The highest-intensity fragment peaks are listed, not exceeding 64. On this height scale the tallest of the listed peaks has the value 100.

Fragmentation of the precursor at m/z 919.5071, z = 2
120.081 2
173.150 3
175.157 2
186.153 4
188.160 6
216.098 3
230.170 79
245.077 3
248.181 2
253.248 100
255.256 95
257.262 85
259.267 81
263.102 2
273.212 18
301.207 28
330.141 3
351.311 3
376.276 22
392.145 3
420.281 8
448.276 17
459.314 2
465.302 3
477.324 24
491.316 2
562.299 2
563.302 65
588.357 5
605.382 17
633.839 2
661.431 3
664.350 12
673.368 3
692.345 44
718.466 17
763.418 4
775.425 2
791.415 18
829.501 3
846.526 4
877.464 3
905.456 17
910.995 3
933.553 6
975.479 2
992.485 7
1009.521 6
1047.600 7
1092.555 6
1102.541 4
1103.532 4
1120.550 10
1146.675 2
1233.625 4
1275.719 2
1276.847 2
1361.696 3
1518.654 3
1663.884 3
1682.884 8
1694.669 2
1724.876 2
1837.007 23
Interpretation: [TMT6plex]-AFDEVNSQLQTK[TMT6plex] [99%]
PTMs: a TMT 6/10/11-plex tag on the N-terminus and a TMT 6/10/11-plex tag on K12 | Matched intensity: 51% | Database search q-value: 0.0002 | Observed mass: 1837.000 Da
Matched peaks: {"y1": 376.276, "y2": 477.324, "y3": 605.382, "y4": 718.466, "y5": 846.526, "y6": 933.553, "y7": 1047.600, "y8": 1146.675, "y9": 1275.719, "b1": 301.207, "b2": 448.276, "b3": 563.302, "b4": 692.345, "b5": 791.415, "b6": 905.456, "b7": 992.485, "b8": 1120.550, "b9": 1233.625, "b10": 1361.696, "y2-H2O": 459.314, "y3-NH3": 588.357, "y5-NH3": 829.501, "b8-H2O": 1102.541, "a1": 273.212, "a2": 420.281, "a4": 664.350, "a5": 763.418, "a6": 877.464, "a8": 1092.555, "parent-NH3(2+)": 910.995, "int(NSQ)": 330.141, "int(FDE)": 392.145, "immonium F": 120.081, "intact tag": 230.170}

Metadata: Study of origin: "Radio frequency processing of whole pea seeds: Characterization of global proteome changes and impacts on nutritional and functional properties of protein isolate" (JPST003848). The sample derives from Lathyrus oleraceus subsp. oleraceus. Sample conditions: material: seed protein isolate. Protein digestion was performed with trypsin. Measured on Q Exactive.